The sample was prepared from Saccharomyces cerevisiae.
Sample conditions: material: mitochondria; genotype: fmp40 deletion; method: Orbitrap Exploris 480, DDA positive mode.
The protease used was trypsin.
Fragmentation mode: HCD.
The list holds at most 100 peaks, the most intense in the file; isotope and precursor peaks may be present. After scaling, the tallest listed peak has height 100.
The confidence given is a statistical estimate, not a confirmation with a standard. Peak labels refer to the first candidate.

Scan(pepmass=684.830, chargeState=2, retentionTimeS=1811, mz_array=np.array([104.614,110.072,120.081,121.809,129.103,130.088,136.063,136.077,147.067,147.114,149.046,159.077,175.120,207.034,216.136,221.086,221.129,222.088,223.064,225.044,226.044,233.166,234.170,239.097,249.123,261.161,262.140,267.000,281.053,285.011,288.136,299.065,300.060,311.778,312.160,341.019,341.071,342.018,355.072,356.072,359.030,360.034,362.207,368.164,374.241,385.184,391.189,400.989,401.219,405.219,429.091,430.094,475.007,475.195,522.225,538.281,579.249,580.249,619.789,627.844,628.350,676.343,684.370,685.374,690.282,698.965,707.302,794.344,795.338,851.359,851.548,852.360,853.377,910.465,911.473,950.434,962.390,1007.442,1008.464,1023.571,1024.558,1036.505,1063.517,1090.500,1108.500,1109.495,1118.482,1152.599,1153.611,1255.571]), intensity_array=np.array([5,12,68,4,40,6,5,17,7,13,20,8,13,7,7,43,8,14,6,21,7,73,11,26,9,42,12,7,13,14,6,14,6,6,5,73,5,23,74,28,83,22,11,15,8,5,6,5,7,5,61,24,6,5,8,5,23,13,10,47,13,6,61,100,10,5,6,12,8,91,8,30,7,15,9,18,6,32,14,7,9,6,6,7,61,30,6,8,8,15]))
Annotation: 147.114 y1 +K, 262.140 y2 +D, 391.189 y3 +E, 522.225 y4 +M, 579.249 y5 +G, 707.302 y6 +Q, 794.344 y7 +S, 851.359 y8 +G, 950.434 y9 +V, 1007.442 y10 +G, 1108.500 y11 +T, 1255.571 y12 +F, 261.161 b2 +IF, 362.207 b3 +T, 129.103 y1-H2O, 130.088 y1-NH3, 690.282 y6-NH3, 401.219 b4-H2O, 1090.500 b11-NH3, 233.166 a2, 405.219 FTGV internal, 120.081 F immonium, 234.170 a2 M+1, 580.249 y5 M+1, 852.360 y8 M+1, 1109.495 y11 M+1
Best match: IFTGVGSQGMEDK
Confidence in the match: secure, 99%
Molecular formula: C58H93N15O21S
Calculated mass: 1367.6391 Da
Share of listed intensity explained: 37%
Bond coverage: 12 of 12
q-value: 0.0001
Taxon: Saccharomyces cerevisiae
Precursor neutral mass: 1367.645 Da